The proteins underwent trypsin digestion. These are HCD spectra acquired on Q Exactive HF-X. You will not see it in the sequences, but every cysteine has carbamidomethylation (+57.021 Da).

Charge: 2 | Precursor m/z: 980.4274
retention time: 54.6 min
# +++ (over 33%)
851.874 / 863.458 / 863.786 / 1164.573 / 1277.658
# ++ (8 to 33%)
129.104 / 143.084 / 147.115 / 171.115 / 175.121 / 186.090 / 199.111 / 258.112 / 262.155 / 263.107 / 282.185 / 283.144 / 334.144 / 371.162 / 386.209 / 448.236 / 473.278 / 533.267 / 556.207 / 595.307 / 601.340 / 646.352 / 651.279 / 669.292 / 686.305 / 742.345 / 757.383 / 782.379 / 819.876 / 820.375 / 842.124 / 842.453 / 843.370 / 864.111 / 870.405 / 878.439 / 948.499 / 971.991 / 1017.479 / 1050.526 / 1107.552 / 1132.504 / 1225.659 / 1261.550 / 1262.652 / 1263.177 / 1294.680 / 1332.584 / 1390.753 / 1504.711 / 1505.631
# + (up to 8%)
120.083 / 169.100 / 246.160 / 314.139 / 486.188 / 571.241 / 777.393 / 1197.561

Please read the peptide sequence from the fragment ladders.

Precursor m/z 980.4274, charge 2+, neutral mass 1958.840 Da.

y ions in order from the C-terminus, measured from water plus a proton (19.018):
y1 175.121: +156.103 = R
y2 262.155: +87.034 = S
y3 448.236: +186.081 = W
y4 595.307: +147.071 = F
y5 742.345: +147.038 = M(+15.99)
y6 870.405: +128.060 = Q
y7 1017.479: +147.074 = F
y8 1132.504: +115.025 = D
y9 1261.550: +129.046 = E
y10 1332.584: +71.034 = A
MH+ - last y ion: 627.26 = unidentified residues

The b-ion series, read from the N-terminus, with a start of 1.007 (one proton):
b2 143.084: +142.077 = perhaps A + A
b3 258.112: +115.028 = D

The complement of y 1332.584 lies 370.16 from b 258.112: unidentified residues

Together the steps give [gap 142.077]D[gap 370.16]AEDFQM[Oxidation]FWSR, with each open stretch written as its mass.

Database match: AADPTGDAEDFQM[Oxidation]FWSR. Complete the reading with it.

AA accounts for the 142.077 gap (calc. 142.074).
PTGD accounts for the 370.16 gap (calc. 370.149).
The peptide's calculated mass is 1958.810 Da.

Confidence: 99%
Identified fragments: 120.083 immonium F, 143.084 b2+, 175.121 y1+, 258.112 b3+, 262.155 y2+, 314.139 internal DPT, 371.162 internal DPTG, 448.236 y3+, 571.241 internal PTGDAE, 595.307 y4+, 742.345 y5+, 819.876 y14-CH4SO++, 820.375 y14-CH4SO++ M+1, 851.874 y14++, 870.405 y6+, 1017.479 y7+, 1132.504 y8+, 1261.550 y9+, 1332.584 y10+